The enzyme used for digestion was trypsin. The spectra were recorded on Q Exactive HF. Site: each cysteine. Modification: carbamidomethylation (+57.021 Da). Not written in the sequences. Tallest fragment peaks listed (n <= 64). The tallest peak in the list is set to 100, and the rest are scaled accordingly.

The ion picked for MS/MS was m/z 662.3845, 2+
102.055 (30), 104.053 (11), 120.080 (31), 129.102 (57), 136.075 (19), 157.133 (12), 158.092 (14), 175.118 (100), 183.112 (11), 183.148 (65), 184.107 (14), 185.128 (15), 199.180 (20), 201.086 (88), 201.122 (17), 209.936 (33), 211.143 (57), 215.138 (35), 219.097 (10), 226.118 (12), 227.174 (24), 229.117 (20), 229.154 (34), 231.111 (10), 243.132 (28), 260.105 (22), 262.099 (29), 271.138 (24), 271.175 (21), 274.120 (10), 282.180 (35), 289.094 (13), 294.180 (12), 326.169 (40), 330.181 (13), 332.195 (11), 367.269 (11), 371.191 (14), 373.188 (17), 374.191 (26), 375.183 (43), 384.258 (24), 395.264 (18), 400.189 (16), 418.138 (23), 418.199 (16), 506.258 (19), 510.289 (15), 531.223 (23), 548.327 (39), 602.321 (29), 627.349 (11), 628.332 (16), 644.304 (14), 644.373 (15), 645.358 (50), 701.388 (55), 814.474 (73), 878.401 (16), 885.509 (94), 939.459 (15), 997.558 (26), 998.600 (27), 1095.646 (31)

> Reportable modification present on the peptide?
The answer is no.

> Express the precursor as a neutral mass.
1322.754 Da, which is the difference m/z − 1.00728 multiplied by 2.

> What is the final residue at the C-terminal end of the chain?
It is arginine (R).

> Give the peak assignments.
175.118 y(1) | 602.321 y(5) | 701.388 y(6) | 814.474 y(7) | 885.509 y(8) | 998.600 y(9) | 1095.646 y(10) | 548.327 y(10)^2 | 229.117 b(2) | 326.169 b(3) | 510.289 b(5) | 158.092 y(1)-NH3 | 201.122 a(2) | 282.180 internal-PLA | 395.264 internal-PLAL | 102.055 imm. E

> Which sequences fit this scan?
IDPLALVQAVER
Certainty: near certain

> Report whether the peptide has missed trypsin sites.
Zero missed sites.

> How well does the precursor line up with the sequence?
The theoretical m/z is 662.3852, which gives an error of -1.0 ppm.

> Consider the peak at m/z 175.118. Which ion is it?
For m/z 175.118, the assignment is y(1): the last residue (R), charge 1+.

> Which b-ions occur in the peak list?
b2, b3 and b5.